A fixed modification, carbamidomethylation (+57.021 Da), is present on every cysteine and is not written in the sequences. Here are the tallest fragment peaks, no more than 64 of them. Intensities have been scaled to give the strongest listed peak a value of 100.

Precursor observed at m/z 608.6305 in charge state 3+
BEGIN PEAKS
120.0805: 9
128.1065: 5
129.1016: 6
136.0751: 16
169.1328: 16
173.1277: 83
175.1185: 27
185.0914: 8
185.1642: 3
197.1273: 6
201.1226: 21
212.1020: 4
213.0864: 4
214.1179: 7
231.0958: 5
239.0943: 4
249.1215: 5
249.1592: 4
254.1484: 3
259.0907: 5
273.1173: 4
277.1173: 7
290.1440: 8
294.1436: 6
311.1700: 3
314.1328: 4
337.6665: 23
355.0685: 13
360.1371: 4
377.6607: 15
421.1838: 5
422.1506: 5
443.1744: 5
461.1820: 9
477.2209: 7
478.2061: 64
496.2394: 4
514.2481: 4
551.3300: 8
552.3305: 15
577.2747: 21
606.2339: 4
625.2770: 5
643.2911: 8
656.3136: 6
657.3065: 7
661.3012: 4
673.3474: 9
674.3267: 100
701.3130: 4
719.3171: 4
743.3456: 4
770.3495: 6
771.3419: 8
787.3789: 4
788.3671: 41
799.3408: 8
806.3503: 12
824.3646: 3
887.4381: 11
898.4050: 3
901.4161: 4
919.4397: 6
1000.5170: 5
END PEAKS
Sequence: TVTTEEYLVNPVGMN(+0.98)R, 0.99
Chemical formula: C78H126N20O28S
Share of listed intensity explained: 73%
Protein match: Sex comb on midleg-like protein 4 (SCML4, Q8N228)
Stretches of unproven order: T1-V2, T3-E6
Marked peaks: 136.0751 Imm-Y, 169.1328 int PV-28, 173.1277 a2, 175.1185 y1, 197.1273 int PV, 201.1226 b2, 212.1020 int NP, 214.1179 int VN, 231.0958 y4-17^2, 254.1484 int PVG, 259.0907 int EE, 273.1173 y2-17, 290.1440 y2, 311.1700 int VNP, 337.6665 y6^2, 360.1371 int TEE, 421.1838 y3, 461.1820 y4-17, 478.2061 y4, 514.2481 b5-18, 577.2747 y5, 643.2911 b6-18, 657.3065 y6-17, 661.3012 b6, 674.3267 y6, 771.3419 y7-17, 788.3671 y7, 806.3503 b7-18, 824.3646 b7, 887.4381 y8, 919.4397 b8-18, 1000.5170 y9

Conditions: The sample under study is from Homo sapiens. For digestion, trypsin was used. Fragment ions were generated by HCD.